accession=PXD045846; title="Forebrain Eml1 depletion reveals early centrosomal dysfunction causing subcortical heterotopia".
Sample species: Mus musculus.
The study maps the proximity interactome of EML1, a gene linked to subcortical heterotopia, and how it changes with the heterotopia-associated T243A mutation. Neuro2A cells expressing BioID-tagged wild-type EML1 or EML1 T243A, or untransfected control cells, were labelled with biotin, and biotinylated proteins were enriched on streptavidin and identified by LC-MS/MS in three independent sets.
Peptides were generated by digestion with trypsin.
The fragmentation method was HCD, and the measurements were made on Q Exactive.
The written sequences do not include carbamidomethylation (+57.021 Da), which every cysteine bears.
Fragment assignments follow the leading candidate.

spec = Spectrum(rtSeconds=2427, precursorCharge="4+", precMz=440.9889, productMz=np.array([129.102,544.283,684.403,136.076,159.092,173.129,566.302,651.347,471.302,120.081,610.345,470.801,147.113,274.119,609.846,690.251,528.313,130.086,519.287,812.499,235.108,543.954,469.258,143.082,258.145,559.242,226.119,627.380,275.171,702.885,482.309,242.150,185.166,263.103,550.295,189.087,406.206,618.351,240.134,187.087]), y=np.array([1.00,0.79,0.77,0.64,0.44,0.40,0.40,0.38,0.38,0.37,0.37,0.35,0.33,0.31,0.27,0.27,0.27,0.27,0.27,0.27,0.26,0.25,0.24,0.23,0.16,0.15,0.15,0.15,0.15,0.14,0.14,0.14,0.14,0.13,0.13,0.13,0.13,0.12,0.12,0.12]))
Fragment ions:
- 147.113: y(1)
- 275.171: y(2)
- 627.380: y(6)
- 684.403: y(7)
- 812.499: y(8)
- 470.801: y(9)++
- 528.313: y(10)++
- 609.846: y(11)++
- 702.885: y(12)++
- 242.150: b(2)
- 129.102: y(1)-H2O
- 130.086: y(1)-NH3
- 258.145: y(2)-NH3
- 143.082: int AA
- 226.119: int GPA
- 240.134: int PAA
- 136.076: Imm-Y
- 159.092: Imm-W
- 471.302: y(9)++ M+1
- 610.345: y(11)++ M+1
Match: IQDWYDKKGPAAIQK
Probability correct: 0.99
Lower-ranked matches: none
Formula: C81H125N21O23; Intensity explained: 56%; Bonds covered: 10 of 14; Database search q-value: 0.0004; From protein: Keratin, type I cytoskeletal 9 (KRT9, P35527); Location: 185-199; Precursor neutral mass: 1759.926 Da; Order taken from the database: I1-Q2, P10-I13